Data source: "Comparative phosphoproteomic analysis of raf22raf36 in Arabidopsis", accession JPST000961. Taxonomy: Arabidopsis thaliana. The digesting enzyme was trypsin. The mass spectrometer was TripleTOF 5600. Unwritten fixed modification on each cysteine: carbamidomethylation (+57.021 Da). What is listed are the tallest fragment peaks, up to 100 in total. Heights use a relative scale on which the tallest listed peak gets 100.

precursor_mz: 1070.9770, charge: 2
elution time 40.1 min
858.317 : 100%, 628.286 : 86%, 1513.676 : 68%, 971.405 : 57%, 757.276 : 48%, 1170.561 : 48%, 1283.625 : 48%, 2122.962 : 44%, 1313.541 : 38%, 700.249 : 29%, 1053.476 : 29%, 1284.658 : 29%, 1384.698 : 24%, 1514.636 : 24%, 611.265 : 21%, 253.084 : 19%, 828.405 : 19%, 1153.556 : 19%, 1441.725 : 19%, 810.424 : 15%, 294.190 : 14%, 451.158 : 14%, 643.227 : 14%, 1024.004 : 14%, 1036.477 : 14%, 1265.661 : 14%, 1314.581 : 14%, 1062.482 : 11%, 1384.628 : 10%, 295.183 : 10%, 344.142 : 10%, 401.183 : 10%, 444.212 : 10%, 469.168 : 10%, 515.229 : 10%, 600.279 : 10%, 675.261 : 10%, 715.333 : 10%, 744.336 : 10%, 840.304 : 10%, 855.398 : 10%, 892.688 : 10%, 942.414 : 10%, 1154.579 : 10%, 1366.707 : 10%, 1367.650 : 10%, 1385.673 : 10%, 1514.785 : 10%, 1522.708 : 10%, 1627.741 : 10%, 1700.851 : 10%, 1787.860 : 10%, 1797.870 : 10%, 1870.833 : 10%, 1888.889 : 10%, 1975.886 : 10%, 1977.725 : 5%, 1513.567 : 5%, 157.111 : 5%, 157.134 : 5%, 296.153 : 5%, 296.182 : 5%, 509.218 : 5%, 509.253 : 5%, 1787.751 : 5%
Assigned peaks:
y2 253.084
y6 643.227
y7 700.249
y8 757.276
y9 858.317
y10 971.405
y13 1313.541
y15 1513.676
b3 344.142
b6 628.286
b7 715.333
b8 828.405
b11 1170.561
b12 1283.625
b13 1384.698
b14 1441.725
b18 1787.860
b19 1888.889
b20 1975.886
y9-H2O 840.304
b6-NH3 611.265
b11-NH3 1153.556
b12-H2O 1265.661
b13-H2O 1366.707
b13-NH3 1367.650
b19-H2O 1870.833
p-NH3(2+) 1062.482
Putative peptide: DDIGNISINDILTGGSDSTSM(+15.99) (0.99)
Mods: oxidation on M21; Formula: C85H141N23O39S; Theoretical neutral mass: 2139.9478 Da; Explained intensity: 64%; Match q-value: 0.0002; Organism: Arabidopsis thaliana; Order taken from the database: D1-I3, G4-I6, N9-I11, S16-S18